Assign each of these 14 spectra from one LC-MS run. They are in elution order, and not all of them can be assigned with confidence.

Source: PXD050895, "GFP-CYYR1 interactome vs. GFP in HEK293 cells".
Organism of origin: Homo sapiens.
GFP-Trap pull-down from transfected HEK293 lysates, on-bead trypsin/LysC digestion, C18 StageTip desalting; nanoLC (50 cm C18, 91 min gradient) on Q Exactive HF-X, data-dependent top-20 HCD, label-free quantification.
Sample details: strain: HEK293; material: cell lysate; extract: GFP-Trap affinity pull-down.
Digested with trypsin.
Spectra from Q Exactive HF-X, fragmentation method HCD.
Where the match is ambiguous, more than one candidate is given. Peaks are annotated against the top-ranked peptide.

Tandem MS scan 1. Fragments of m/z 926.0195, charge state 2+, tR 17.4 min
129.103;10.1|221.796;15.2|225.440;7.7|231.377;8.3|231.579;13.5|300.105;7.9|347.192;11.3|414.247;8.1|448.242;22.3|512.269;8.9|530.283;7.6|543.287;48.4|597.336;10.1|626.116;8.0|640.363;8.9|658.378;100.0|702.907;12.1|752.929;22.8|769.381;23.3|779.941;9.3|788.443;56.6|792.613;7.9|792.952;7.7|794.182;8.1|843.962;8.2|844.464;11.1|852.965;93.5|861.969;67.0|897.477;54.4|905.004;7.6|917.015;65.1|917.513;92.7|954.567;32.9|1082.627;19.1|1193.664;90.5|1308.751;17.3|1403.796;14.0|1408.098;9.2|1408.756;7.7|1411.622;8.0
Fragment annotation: y1-H2O 129.10; y3 347.19; b3 414.25; y4 448.24; internal PLTAE 512.27; b4 543.29; b10(2+) 597.34; y6-H2O 640.36; y6 658.38; b13(2+) 752.93; b6 769.38; b14-NH3(2+) 779.94; b14(2+) 788.44; b15-H2O(2+) 843.96; b15-NH3(2+) 844.46; b15(2+) 852.97; b7 897.48; precursor-H2O(2+) 917.02; precursor-NH3(2+) 917.51; y9 954.57; b10 1193.66; y12 1308.75; b12 1403.80
Sequences that fit:
1) REKEPEKPAKPLTAEK	99%
Modified residues: none
Theoretical neutral mass: 1850.0262 Da
Order not fixed by the main ion series: R1-K3, P5-E6, P8-K10, P11-L12

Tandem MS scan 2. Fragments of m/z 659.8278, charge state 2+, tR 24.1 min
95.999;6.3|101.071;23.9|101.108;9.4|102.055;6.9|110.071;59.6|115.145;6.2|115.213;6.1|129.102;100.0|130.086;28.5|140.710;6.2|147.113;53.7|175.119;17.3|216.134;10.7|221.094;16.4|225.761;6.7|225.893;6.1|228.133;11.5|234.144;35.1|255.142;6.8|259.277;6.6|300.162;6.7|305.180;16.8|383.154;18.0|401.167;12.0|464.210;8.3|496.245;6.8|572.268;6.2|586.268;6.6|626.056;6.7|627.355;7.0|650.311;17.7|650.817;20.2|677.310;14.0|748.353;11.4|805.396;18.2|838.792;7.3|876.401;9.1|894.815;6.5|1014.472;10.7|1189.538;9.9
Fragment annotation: imm(Q) 101.07; imm(K) 101.11; imm(E) 102.06; y1-H2O 129.10; y1-NH3 130.09; y1 147.11; y2-H2O 216.13; y2 234.14; y3 305.18; b4-H2O 383.15; b4 401.17; b5-H2O 496.25; precursor-H2O(2+) 650.82; y6 677.31; y7 805.40; b9 1014.47
Sequences that fit:
1) [Gln->pyro-Glu]-QTSTLKQEDASK	99%
Modified residues: cyclisation to pyroglutamate on the N-terminus
Theoretical neutral mass: 1317.6412 Da
Order not fixed by the main ion series: Q1-T4, Q7-D9

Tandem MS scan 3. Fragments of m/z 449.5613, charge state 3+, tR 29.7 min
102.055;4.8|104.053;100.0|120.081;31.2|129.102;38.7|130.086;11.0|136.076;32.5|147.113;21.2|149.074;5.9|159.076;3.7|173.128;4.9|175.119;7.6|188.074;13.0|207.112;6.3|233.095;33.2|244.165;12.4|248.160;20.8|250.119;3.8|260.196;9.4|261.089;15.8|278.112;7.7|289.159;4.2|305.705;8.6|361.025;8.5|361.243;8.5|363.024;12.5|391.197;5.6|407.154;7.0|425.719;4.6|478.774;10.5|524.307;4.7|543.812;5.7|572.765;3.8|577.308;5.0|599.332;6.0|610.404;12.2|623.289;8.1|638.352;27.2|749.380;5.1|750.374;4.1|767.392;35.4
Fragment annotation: imm(F) 120.08; y1 175.12; a2 207.11; y5(2+) 305.71; y5 610.40
Sequences that fit:
1) FSAGGDSDPPLKR	60%
2) another sequence or form	40%

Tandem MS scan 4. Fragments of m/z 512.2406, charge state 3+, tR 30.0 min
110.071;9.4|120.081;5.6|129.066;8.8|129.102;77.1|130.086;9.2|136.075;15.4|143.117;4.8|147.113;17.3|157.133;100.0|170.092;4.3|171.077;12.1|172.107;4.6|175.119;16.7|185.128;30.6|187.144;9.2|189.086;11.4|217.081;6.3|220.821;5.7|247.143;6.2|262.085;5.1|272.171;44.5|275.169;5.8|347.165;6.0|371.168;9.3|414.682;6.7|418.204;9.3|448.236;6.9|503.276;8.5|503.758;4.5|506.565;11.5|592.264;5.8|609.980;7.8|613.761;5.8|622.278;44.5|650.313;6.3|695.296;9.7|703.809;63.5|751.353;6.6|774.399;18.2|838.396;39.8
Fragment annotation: imm(F) 120.08; imm(Y) 136.08; y1 175.12; precursor-NH3(3+) 506.57; y10-NH3(2+) 613.76; y10(2+) 622.28; y11-NH3(2+) 695.30; y11(2+) 703.81
Sequences that fit:
1) KYGLNM[Oxidation]CRQCFR	90%
Modified residues: oxidation on M6
Theoretical neutral mass: 1533.7003 Da
Order not fixed by the main ion series: G3-F11

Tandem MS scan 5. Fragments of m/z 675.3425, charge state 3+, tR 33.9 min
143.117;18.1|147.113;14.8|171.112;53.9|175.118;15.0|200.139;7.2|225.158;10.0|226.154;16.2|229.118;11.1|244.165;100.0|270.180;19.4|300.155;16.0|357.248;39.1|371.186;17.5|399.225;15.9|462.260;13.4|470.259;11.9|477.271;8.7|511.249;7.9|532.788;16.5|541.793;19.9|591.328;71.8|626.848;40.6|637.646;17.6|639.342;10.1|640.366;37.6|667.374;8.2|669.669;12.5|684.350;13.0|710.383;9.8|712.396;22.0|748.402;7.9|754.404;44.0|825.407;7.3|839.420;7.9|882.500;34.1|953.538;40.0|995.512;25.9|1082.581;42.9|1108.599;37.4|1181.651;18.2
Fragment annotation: a2 143.12; b2 171.11; y1 175.12; b3 300.16; y7(2+) 462.26; y16(3+) 637.65; precursor-NH3(3+) 669.67; y11(2+) 684.35; y12(2+) 748.40
Sequences that fit:
1) LGENDKTDLDVIRENHR	90%
Modified residues: none
Theoretical neutral mass: 2023.0083 Da
Order not fixed by the main ion series: N4-D5, T7-D10, V11-H16

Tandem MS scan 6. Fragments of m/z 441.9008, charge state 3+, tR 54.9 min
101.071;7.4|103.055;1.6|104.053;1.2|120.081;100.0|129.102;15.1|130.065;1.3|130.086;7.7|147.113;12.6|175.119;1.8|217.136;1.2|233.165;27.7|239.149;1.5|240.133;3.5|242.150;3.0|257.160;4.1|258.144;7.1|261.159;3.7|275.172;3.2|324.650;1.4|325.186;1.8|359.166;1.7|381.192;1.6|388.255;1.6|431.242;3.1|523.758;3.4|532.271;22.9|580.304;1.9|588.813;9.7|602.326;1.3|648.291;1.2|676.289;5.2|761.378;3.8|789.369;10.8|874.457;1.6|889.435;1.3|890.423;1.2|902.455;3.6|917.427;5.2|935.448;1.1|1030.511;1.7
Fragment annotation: imm(Q) 101.07; imm(M) 104.05; imm(F) 120.08; y1-H2O 129.10; y1-NH3 130.09; y1 147.11; a2 233.17; internal LQ 242.15; y2-H2O 257.16; y2-NH3 258.14; b2 261.16; y2 275.17; internal SDR 359.17; y3 388.26; y6(2+) 431.24; y8-NH3(2+) 523.76; y8(2+) 532.27; y9-NH3(2+) 580.30; y9(2+) 588.81
Sequences that fit:
1) FLSDRWMLQK	99%
Modified residues: none
Theoretical neutral mass: 1322.6805 Da
Order not fixed by the main ion series: S3-D4, R5-M7

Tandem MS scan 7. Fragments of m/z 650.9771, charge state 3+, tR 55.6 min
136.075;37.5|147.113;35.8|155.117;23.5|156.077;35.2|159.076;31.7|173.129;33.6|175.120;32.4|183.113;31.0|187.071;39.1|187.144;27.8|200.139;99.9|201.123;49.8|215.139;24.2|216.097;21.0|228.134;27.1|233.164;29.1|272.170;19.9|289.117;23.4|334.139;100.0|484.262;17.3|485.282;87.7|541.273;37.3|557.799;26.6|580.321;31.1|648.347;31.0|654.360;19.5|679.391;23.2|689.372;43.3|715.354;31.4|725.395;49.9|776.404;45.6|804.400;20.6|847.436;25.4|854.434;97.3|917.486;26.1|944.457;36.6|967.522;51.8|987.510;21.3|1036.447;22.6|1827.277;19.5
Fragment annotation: imm(Y) 136.08; y1 147.11; a2 200.14; b2 228.13; y8 1036.45
Sequences that fit:
1) NLDSTTVAIHDEEIYCK	60%
2) another sequence or form	40%

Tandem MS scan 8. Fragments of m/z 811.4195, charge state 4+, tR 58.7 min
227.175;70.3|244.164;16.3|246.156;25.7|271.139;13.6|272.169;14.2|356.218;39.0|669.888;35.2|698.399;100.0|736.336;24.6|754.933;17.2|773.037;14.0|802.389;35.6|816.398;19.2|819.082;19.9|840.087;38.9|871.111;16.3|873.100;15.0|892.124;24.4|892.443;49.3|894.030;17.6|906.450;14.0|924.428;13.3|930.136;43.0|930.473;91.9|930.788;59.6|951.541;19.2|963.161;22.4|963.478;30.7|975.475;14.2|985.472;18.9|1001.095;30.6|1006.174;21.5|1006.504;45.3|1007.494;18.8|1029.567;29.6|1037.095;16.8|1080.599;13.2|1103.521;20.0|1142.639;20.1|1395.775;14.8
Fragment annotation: b2 227.18; internal VNG 271.14; b3 356.22; y23(3+) 816.40; y24(3+) 840.09; y25(3+) 873.10; y26(3+) 892.12; y9 906.45; y27(3+) 930.14; y27(3+) 13C 930.47; y28(3+) 963.16; y29(3+) 1006.17; y29(3+) 13C 1006.50; y21(2+) 1103.52
Sequences that fit:
1) LLEVNGVALQGAEHHEAVEALRGAGTAVQM[Oxidation]R	90%
Modified residues: oxidation on M30
Theoretical neutral mass: 3241.6626 Da
Order not fixed by the main ion series: L9-Q10, G11-R22, G23-R31

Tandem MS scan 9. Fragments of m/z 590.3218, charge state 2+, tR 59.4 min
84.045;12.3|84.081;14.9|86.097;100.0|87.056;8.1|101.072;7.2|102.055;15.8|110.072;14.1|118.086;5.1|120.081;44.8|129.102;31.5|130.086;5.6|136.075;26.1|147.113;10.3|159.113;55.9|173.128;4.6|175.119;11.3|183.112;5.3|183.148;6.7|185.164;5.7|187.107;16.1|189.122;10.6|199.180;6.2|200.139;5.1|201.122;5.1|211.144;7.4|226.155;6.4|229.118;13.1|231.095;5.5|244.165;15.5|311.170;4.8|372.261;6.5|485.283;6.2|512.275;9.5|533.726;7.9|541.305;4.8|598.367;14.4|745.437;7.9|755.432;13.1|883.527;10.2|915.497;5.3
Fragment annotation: imm(E-H2O) 84.05; imm(L/I) 86.10; imm(Q) 101.07; imm(E) 102.06; y1 118.09; imm(F) 120.08; y2-H2O 229.12; b4 485.28; b5 598.37; b6 745.44; b8-H2O 915.50
Sequences that fit:
1) RQSILFSTEV	90%
Modified residues: none
Theoretical neutral mass: 1178.6295 Da
Order not fixed by the main ion series: R1-I4, S7-E9

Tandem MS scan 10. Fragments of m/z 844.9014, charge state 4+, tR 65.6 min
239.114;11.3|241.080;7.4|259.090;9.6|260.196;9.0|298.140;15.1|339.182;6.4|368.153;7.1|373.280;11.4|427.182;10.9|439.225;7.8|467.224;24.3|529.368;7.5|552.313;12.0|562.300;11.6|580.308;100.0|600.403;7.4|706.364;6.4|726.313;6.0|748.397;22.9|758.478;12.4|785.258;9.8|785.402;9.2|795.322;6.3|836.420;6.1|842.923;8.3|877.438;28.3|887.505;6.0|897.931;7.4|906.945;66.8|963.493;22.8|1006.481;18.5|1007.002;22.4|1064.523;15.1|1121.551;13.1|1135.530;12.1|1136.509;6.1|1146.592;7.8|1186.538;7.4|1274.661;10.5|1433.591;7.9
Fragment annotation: b2 239.11; internal EE-H2O 241.08; internal EE 259.09; y2 260.20; internal PAE 298.14; b6(2+) 339.18; b3 368.15; y3 373.28; internal PAEE 427.18; b8(2+) 439.23; b4 467.22; y5 529.37; a5 552.31; b5-H2O 562.30; b5 580.31; y6 600.40; y15(2+) 706.36; b13(2+) 726.31; b7 748.40; y8 758.48; y17(2+) 785.40; y18(2+) 842.92; b8 877.44; y9 887.51; y20-H2O(2+) 897.93; y20(2+) 906.95; y21(2+) 963.49; b9 1006.48; y22(2+) 1007.00; y23(2+) 1064.52; y24(2+) 1121.55; b10 1135.53; y14 1274.66; b13-H2O 1433.59
Sequences that fit:
1) HTEVLPAEEENDSLGADGTHGAGAMESAAGVLIK	99%
Modified residues: none
Theoretical neutral mass: 3375.5889 Da
Order not fixed by the main ion series: H1-T2, G15-A16, G18-T19, G21-M25, S27-A28, G30-V31, I33-K34

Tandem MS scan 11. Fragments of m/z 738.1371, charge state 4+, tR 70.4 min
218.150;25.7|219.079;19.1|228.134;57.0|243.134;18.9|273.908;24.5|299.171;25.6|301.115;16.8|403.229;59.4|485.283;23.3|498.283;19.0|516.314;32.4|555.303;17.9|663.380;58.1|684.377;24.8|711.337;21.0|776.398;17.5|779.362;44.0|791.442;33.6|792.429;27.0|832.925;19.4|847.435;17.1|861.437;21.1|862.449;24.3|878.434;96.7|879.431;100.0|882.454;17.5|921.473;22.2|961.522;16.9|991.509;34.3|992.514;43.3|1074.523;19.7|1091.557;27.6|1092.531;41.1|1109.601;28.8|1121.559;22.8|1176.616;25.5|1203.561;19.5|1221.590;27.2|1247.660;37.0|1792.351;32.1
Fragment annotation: y9(2+) 498.28; y11(2+) 555.30; y6 684.38; b14-H2O(2+) 776.40; y18-NH3(2+) 861.44; y11 1109.60
Sequences that fit:
1) KFIADCYTRLEAASSALGGPTLTHAVTR	60%
2) another sequence or form	40%
Further peaks fit a co-eluting peptide: LGEHNIDVLEGNEQFINAAK (3+, m/z 737.71): y2 218.15; y4 403.23; y5 516.31; y6 663.38; y7 791.44; b8 878.43

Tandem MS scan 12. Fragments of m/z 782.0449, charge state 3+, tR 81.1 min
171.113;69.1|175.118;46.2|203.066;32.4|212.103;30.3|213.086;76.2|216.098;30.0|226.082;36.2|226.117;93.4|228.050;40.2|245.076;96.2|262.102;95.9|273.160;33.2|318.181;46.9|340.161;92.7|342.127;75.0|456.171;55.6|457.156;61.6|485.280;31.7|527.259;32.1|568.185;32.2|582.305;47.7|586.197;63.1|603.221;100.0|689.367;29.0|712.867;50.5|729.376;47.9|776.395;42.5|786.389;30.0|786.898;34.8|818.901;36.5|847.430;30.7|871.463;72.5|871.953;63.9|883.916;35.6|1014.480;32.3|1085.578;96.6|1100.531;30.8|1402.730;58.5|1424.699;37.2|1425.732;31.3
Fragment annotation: b2 171.11; y2-NH3 245.08; y2 262.10; b3 318.18; internal PQN 340.16; internal PDE 342.13; internal NPDE 456.17; internal PFTHV 582.31; y5-NH3 586.20; y5 603.22; b15(2+) 871.46; b12 1402.73
Sequences that fit:
1) GLFPFTHVKIFDPQNPDENE	90%
Modified residues: none
Theoretical neutral mass: 2343.1172 Da
Order not fixed by the main ion series: G1-L2, P4-D12, P13-N15, P16-E18, N19-E20

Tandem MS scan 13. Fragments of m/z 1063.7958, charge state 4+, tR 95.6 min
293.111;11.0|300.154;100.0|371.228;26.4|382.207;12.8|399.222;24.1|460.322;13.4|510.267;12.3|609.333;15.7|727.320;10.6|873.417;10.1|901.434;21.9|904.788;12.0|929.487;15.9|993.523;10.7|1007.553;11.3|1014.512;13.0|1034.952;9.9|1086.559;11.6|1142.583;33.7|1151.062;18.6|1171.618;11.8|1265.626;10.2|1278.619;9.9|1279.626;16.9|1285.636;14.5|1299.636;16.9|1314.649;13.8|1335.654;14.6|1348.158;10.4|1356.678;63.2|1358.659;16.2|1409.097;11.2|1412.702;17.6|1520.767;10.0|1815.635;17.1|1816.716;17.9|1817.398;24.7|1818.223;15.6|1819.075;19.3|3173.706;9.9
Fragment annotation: internal YE 293.11; b3 300.15; a4 371.23; internal VPGQ 382.21; b4 399.22; y4 460.32; internal PGQVQ 510.27; internal PGQVQV 609.33; y26(3+) 904.79; y18(2+) 929.49; y19(2+) 993.52; b10 1007.55; y21(2+) 1086.56; y22-NH3(2+) 1142.58; y22(2+) 1151.06; b12 1299.64; y13 1335.65; y26-NH3(2+) 1348.16; y26(2+) 1356.68
Sequences that fit:
1) AIDVPGQVQVYELQPSNLEADQPLQAIMEMGAVAADKGKK	90%
Modified residues: none
Theoretical neutral mass: 4251.1555 Da
Order not fixed by the main ion series: A1-D3, P5-V10, Y11-E12, L13-Q14, P15-L18, A20-D21, P23-I27, M28-D36, K37-K40

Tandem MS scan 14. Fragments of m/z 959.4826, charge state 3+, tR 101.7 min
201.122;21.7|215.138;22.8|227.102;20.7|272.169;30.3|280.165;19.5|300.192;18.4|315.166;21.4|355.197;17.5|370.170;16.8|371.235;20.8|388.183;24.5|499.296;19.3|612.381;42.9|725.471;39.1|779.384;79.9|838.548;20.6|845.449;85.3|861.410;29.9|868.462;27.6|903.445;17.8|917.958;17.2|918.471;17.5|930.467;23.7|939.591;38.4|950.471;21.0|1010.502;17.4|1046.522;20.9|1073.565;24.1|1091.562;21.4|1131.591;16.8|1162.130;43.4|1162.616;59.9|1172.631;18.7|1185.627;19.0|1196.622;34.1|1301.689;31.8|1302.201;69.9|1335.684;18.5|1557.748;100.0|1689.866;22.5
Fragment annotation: y2-NH3 201.12; internal SVL 300.19; y5(2+) 315.17; b4-H2O 370.17; b4 388.18; y14(2+) 779.38; y26(3+) 930.47; y18(2+) 1010.50; y10 1185.63; b13-H2O 1301.69; y14 1557.75
Sequences that fit:
1) SVNSLDGLASVLYPGCDTLDKVFTYAK	60%
2) another sequence or form	40%